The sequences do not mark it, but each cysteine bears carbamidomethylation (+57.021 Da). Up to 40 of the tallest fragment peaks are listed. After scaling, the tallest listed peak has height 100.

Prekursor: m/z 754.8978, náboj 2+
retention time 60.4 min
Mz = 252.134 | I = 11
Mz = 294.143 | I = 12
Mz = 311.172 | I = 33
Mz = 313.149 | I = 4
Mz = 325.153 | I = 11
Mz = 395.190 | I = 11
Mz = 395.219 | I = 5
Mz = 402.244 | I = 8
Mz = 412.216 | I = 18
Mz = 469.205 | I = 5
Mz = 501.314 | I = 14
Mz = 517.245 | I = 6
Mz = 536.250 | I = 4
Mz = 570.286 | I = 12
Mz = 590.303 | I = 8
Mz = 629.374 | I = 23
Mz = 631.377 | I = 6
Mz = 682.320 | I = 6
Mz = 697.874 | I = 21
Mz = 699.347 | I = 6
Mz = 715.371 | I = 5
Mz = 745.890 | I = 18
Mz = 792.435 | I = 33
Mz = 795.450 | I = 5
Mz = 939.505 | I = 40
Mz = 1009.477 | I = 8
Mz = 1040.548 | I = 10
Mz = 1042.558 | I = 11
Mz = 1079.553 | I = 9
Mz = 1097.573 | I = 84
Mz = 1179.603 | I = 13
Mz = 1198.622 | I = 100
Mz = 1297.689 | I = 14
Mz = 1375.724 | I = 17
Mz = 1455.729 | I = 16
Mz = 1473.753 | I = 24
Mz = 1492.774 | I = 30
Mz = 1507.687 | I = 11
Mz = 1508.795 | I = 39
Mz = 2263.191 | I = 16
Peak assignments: y3 402.244, y4 501.314, y5 629.374, y6 792.435, y7 939.505, y8 1040.548, y9 1097.573, y10 1198.622, y11 1297.689, y12(2+) 697.874, b3 311.172, b4 412.216, b6 570.286, y9-18 1079.553, b3-17 294.143, b4-17 395.190, b7-18 699.347, parent-18(2+) 745.890, internal GTFY 469.205
Rank 1: NPVTGTFYQVNLR
How sure: 0.99
Modified residues: none
Elemental formula: C68H105N19O20
Mass error: +1.8 ppm
Explained intensity: 65%
Backbone bonds with an ion: 10 of 12
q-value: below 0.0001
Measured neutral mass: 1507.781 Da
Stretches of unproven order: N11-R13

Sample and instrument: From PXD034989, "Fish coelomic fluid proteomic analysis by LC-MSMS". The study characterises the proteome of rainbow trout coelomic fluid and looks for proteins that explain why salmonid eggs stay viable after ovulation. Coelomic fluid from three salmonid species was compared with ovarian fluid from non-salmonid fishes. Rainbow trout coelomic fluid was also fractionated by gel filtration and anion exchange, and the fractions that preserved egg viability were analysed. Peptides were generated by digestion with trypsin. Source instrument: timsTOF Pro.